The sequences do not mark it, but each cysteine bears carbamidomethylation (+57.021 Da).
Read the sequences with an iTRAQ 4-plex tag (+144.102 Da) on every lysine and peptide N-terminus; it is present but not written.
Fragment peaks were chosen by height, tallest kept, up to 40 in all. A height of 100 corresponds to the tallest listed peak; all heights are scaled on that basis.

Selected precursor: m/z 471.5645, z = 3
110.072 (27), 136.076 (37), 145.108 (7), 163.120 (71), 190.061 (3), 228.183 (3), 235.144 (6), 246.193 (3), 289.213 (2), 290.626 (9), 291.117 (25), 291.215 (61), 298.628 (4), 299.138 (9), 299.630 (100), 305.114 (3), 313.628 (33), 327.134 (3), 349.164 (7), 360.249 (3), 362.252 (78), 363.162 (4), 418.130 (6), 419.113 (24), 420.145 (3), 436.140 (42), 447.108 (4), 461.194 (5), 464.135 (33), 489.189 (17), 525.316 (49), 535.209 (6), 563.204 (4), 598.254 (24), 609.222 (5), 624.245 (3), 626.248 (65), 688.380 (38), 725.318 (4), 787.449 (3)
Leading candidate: CSN(-nh3)HVYYAK
ID confidence: 0.75
Competing matches: other, 0.25
Peak assignments:
ion	m/z
y1	291.215
y2	362.252
y3	525.316
y4	688.380
y5	787.449
b3	489.189
b4	626.248
b4++	313.628
b5	725.318
b5++	363.162
b4-NH3	609.222
b4-NH3++	305.114
a3	461.194
a4	598.254
int(YY-CO)	299.138
int(YY)	327.134
H immonium	110.072
Y immonium	136.076
cleaved tag	145.108

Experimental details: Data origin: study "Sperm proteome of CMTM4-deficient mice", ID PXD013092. Origin (species): Mus musculus. The sample: material: sperm; itraq mix: Cmtm4 knockout and wild type. Digestion: trypsin. The instrument in this experiment was Q Exactive.